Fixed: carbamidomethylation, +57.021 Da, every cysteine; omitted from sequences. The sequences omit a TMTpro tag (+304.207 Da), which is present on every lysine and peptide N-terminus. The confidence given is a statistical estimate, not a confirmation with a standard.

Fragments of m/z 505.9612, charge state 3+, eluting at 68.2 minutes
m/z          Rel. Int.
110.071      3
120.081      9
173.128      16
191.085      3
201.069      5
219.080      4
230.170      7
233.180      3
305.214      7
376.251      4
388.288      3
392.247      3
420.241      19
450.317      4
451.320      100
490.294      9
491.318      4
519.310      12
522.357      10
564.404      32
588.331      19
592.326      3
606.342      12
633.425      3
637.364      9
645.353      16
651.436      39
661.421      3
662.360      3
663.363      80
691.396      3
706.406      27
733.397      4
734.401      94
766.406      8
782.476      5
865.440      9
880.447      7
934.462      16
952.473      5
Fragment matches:
451.320 → y1 +K
564.404 → y2 +L
651.436 → y3 +S
782.476 → y4 +M
420.241 → b1 +D
519.310 → b2 +V
606.342 → b3 +S
663.363 → b4 +G
734.401 → b5 +A
865.440 → b6 +M
952.473 → b7 +S
633.425 → y3-H2O
588.331 → b3-H2O
645.353 → b4-H2O
934.462 → b7-H2O
392.247 → a1
491.318 → a2
706.406 → a5
191.085 → int MS-CO
201.069 → int MS-H2O
219.080 → int MS
305.214 → tag ion
Candidates: {"DVSGAMSLK": 0.99}
Chemical formula: C53[13C]14H116N12[15N]4O20S; Calculated monoisotopic mass: 1514.8624 Da; Precursor error: -0.4 ppm; Matched intensity: 83%; Backbone bonds with an ion: 8 of 8; Precursor neutral mass: 1514.862 Da; Residues whose order the peaks leave open: none

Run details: The sample was obtained from Rattus norvegicus. The digestion used trypsin. Note that the instrument was Q Exactive HF.